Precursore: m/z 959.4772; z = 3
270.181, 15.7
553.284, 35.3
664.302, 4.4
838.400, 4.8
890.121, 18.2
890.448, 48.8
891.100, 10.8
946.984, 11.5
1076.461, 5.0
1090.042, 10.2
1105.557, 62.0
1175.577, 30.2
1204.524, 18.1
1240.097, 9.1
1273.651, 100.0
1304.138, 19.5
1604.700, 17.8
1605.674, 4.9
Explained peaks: y17++ (890.45), y22++ (1175.58), y24++ (1304.14), b3 (270.18), y18++ (946.98), y7 (664.30)
Proposed sequence: GLVEQGDWVILTKGDSYHTIGGTNGMK
Probability correct: 60%
Probable second peptide in the scan: DGFMAAHFQAQQSGQPAPAVQVFDSSR, charge 3, m/z 959.78; its peaks: b10 (1076.46), b11 (1204.52), y12 (1273.65), b15 (1604.70)

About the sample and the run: Species: Pseudomonas putida KT2440. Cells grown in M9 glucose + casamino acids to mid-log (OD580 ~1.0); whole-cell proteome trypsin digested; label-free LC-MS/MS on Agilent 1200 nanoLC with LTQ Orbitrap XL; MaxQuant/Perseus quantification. Conditions of this sample: strain: PaW85 (KT2440 isogenic); material: whole cells; genotype: wild type; medium: M9 glucose + casamino acids; time: mid-log phase. Digestion of the proteins employed trypsin. The instrument in this experiment was LTQ Orbitrap XL.